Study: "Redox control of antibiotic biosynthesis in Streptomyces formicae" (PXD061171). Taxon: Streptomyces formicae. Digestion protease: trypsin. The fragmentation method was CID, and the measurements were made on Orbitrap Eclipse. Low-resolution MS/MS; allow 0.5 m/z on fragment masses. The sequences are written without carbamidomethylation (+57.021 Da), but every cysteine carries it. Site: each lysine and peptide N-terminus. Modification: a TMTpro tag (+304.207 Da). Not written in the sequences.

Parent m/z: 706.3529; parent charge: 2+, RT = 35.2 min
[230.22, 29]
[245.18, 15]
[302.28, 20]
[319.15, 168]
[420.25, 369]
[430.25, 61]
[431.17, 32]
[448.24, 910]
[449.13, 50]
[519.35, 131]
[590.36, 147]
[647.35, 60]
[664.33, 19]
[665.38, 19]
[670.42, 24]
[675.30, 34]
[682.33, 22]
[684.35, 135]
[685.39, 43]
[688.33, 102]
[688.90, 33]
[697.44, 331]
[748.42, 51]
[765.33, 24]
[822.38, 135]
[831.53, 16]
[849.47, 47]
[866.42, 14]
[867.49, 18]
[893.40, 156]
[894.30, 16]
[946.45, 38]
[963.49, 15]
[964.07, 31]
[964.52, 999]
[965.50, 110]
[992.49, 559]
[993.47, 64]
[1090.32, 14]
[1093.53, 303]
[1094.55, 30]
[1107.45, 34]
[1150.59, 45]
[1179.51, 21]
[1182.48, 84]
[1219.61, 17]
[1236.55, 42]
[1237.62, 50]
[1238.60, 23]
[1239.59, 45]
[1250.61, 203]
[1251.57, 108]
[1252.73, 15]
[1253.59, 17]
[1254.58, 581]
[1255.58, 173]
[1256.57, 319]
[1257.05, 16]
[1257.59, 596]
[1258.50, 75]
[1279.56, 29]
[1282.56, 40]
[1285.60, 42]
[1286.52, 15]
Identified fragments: y3 319.15, y4 448.24, y7 765.33, y8 822.38, y9 893.40, y10 992.49, b1 420.25, b2 519.35, b3 590.36, b4 647.35, b5 748.42, b6 849.47, b7 964.52, b8 1093.53, b9 1150.59, b10 1237.62, y4-H2O 430.25, b7-H2O 946.45, b10-H2O 1219.61, precursor-H2O^2 697.44, y4 isotope 449.13, y9 isotope 894.30, b7 isotope 965.50, y10 isotope 993.47, b8 isotope 1094.55, b10 isotope 1238.60
Ranked matches: {"DVAGTTDEGSR": "very strong"}
Modified residues: only the fixed ones
Theoretical neutral mass: 1410.6911 Da
Intensity explained: 61%
Backbone bonds with an ion: 10 of 10
Protein: TraB protein (KY5_2571, A0A291Q7A6)
Location: 717-727
Precursor neutral mass: 1410.691 Da